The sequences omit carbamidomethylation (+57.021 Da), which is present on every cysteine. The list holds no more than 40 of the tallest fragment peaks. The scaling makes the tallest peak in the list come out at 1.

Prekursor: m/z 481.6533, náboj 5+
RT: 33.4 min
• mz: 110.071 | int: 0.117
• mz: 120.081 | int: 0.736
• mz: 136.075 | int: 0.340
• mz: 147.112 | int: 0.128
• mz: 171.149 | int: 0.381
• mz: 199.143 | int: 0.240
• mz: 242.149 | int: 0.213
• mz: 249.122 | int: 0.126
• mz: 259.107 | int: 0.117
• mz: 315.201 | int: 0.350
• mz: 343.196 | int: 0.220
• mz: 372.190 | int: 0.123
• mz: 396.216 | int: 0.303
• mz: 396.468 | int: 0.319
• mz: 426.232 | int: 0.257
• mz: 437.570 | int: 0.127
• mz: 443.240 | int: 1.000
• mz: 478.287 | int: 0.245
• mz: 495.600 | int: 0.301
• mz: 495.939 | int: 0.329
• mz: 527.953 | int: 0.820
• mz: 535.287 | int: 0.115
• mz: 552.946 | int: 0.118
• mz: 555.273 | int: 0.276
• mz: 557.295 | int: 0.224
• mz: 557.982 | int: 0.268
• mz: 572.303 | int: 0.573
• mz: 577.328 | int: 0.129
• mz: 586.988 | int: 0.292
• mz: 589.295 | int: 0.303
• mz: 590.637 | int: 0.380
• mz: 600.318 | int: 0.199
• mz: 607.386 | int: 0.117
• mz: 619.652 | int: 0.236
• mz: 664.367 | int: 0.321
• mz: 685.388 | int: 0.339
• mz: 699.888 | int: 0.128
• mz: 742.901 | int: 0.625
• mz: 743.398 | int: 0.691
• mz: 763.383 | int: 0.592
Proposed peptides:
  LQSPYFSPSASFHHKLHHKR	highly likely, 90%
Modifications: none
Formula: C111H162N34O27
Intensity explained: 40%
From protein: Protein chibby homolog 2 (CBY2, Q8NA61)
Location: 142-161
Neutral mass: 2403.230 Da
Peak assignments:
Imm-H: 110.071
Imm-F: 120.081
Imm-Y: 136.075
b2: 242.149
b4: 426.232
y7^2+: 478.287
y12^3+: 495.600
y12^3+ iso1: 495.939
y13^3+: 527.953
y4: 577.328
b5: 589.295
y12^2+: 742.901
y12^2+ iso1: 743.398

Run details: The sample material stems from Homo sapiens. Protease used: trypsin. The technique used to fragment the peptides was HCD.